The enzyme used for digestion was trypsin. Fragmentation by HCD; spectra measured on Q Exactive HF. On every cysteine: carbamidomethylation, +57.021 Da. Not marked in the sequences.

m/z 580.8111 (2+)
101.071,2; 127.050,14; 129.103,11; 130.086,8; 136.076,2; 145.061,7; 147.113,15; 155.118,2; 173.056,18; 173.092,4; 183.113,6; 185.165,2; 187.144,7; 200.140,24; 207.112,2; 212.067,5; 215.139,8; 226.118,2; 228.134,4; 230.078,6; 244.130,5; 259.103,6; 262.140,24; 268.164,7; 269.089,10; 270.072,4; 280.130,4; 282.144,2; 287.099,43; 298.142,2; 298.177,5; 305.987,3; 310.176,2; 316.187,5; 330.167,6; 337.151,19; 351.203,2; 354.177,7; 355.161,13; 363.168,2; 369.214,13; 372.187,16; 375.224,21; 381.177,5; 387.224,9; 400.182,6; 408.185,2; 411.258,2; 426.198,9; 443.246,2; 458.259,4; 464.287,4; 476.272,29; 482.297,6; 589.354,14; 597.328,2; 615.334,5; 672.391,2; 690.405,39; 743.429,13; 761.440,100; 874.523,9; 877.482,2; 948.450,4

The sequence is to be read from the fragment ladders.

The precursor sits at m/z 580.8111 with charge 2+, so the neutral mass is 1159.608 Da.

Here is the y series, read from the C-terminus and starting from water plus a proton (19.018):
y1 147.113: +128.095 = K
y2 262.140: +115.027 = D
y3 375.224: +113.084 = L/I
y4 476.272: +101.048 = T
y5 589.354: +113.082 = L/I
y6 690.405: +101.051 = T
y7 761.440: +71.035 = A
y8 874.523: +113.083 = L/I
Spacing between the final y ion and MH+: 286.09 = a gap, left open

Here is the b series, read from the N-terminus and starting from a proton (1.007):
b2 173.056: +172.049 = a gap (could be D + G, in either order)
b3 287.099: +114.043 = N
b4 400.182: +113.083 = L/I

Result: (172.049 Da)NLATLTLDK, incomplete where a mass is shown. Each L may be isoleucine.

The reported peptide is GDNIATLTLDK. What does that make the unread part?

172.049 Da is GD, whose residues add up to 172.048.
Calculated mass 1159.608 Da; observed 1159.608 Da.

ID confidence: 99%
Fragment assignments: 147.11 is y1; 262.14 is y2; 375.22 is y3; 476.27 is y4; 589.35 is y5; 690.41 is y6; 761.44 is y7; 874.52 is y8; 173.06 is b2; 287.10 is b3; 400.18 is b4; 129.10 is y1-H2O; 130.09 is y1-NH3; 244.13 is y2-H2O; 458.26 is y4-H2O; 672.39 is y6-H2O; 743.43 is y7-H2O; 269.09 is b3-H2O; 270.07 is b3-NH3; 145.06 is a2; 259.10 is a3; 372.19 is a4; 173.09 is internal AT; 187.14 is internal TL-CO; 200.14 is internal NI-CO; 215.14 is internal TL; 228.13 is internal NI; 230.08 is internal DN; 298.18 is internal TLT-H2O; 316.19 is internal TLT; 330.17 is internal TLD; 387.22 is internal ATLT